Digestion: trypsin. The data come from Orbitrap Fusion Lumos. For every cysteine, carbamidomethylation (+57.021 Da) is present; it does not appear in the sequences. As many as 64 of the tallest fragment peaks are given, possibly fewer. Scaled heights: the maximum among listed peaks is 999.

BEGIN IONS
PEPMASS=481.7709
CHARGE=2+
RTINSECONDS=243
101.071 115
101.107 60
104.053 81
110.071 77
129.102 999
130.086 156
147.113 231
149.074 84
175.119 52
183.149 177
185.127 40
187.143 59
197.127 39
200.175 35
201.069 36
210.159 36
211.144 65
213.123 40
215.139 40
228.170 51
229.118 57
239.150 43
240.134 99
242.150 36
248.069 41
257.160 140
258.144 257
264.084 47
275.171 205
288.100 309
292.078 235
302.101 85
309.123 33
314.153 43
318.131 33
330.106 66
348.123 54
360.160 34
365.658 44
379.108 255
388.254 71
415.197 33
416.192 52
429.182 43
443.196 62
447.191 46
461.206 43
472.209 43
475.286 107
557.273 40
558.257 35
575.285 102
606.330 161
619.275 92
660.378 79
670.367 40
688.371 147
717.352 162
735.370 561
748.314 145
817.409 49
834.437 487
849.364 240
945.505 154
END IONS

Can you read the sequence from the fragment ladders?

Precursor m/z 481.7709 at 2+ works out to 961.527 Da neutral mass.

y ladder as read from the C-terminus, with water plus a proton (19.018) as the base:
y1 147.113: +128.095 = K
y2 275.171: +128.058 = Q
y3 388.254: +113.083 = L/I
y4 475.286: +87.032 = S
y5 606.330: +131.044 = M
y6 735.370: +129.040 = E
y7 834.437: +99.067 = V
The last y ion falls 128.10 short of MH+, which corresponds to K

Beginning at a proton (1.007), read the b ions from the N-terminus:
b2 228.170: +227.163 = tentatively K + V, order unknown
b 575.285: +347.115 = an unread stretch
b 688.371: +113.086 = L/I
What remains between the final b ion and the whole peptide (MH+, less water)? 256.15 = tentatively K + Q, order unknown

The peptide in the match is KVEMSIQK, at 961.527 Da by calculation. The ladders do not distinguish L from I.

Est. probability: 99%
Annotation: 129.102 y1-H2O+ | 735.370 y6+ | 834.437 y7+ | 258.144 y2-NH3+ | 147.113 y1+ | 275.171 y2+ | 717.352 y6-H2O+ | 606.330 y5+ | 130.086 y1-NH3+ | 688.371 b6+ | 257.160 y2-H2O+ | 101.071 immonium Q | 475.286 y4+ | 575.285 b5+ | 104.053 immonium M | 660.378 a6+ | 388.254 y3+ | 211.144 b2-NH3+ | 101.107 a1+ | 229.118 internal-VE | 348.123 internal-EMS | 228.170 b2+ | 817.409 y7-NH3+ | 447.191 internal-VEMS | 461.206 internal-EMSI | 557.273 b5-H2O+ | 210.159 b2-H2O+ | 242.150 internal-IQ | 200.175 a2+ | 558.257 b5-NH3+ | 360.160 internal-VEM